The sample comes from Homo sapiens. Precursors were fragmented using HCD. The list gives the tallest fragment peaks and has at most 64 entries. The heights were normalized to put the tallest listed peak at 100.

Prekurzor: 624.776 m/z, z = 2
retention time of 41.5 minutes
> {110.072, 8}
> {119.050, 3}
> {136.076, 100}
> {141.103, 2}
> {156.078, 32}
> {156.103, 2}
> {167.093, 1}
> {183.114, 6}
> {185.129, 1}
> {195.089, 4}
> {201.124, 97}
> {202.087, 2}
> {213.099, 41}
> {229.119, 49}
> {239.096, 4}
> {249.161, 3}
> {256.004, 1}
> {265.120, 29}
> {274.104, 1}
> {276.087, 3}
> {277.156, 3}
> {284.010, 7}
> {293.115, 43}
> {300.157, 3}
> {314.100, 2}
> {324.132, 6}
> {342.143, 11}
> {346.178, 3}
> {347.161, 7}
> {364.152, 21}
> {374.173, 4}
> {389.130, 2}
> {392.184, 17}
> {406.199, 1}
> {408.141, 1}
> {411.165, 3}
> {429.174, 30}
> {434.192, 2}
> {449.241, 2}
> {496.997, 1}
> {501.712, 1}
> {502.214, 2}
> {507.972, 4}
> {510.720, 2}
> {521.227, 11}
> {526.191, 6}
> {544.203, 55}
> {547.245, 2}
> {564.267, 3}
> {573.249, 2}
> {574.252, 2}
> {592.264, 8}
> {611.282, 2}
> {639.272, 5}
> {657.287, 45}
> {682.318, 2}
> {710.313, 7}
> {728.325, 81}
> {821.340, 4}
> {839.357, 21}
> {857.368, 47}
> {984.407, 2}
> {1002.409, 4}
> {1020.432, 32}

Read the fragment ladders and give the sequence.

Converting the precursor at m/z 624.776 (2+) to neutral mass gives 1247.537 Da.

From the C-terminus, the y series, with water plus one proton (19.018) as its origin:
y1 156.078: +137.060 = H
y2 213.099: +57.021 = G
y3 342.143: +129.044 = E
y4 429.174: +87.031 = S
y5 544.203: +115.029 = D
y6 657.287: +113.084 = L/I
y7 728.325: +71.038 = A
y8 857.368: +129.043 = E
y9 1020.432: +163.064 = Y
What remains between the final y ion and the whole peptide (MH+)? 228.11 = tentatively D + L/I, or E + V, or M + P, order unknown

In the b series, reading runs from the N-terminus and begins at a proton (1.007):
b2 229.119: +228.112 = tentatively D + L/I, or E + V, or M + P, order unknown
b3 392.184: +163.065 = Y
b4 521.227: +129.043 = E
b5 592.264: +71.037 = A

So far the sequence reads {228.112}YEALDSEGH, with masses in place of the unread parts. Mass does not tell L from I, so L stands for either.

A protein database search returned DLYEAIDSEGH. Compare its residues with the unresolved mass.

DL accounts for the 228.112 gap (calc. 228.111).
Total: 1247.531 Da calculated, 1247.537 Da from the precursor.

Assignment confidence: 99%
Assignments: imm H (110.072) | imm Y (136.076) | y1 (156.078) | internal AI (185.129) | y2-H2O (195.089) | a2 (201.124) | y2 (213.099) | b2 (229.119) | internal LY-CO (249.161) | internal YE-CO (265.120) | internal SEG (274.104) | internal LY (277.156) | internal YE (293.115) | internal AID (300.157) | y3-H2O (324.132) | y3 (342.143) | internal YEA (364.152) | b3-H2O (374.173) | internal DSEG (389.130) | b3 (392.184) | internal LYE (406.199) | y4-H2O (411.165) | y4 (429.174) | y9-H2O 2+ (501.712) | y9 2+ (510.720) | b4 (521.227) | y5-H2O (526.191) | y5 (544.203) | a5 (564.267) | b5-H2O (574.252) | b5 (592.264) | y6-H2O (639.272) | y6 (657.287) | y7-H2O (710.313) | y7 (728.325) | y8-H2O (839.357) | y8 (857.368) | y9 (1020.432)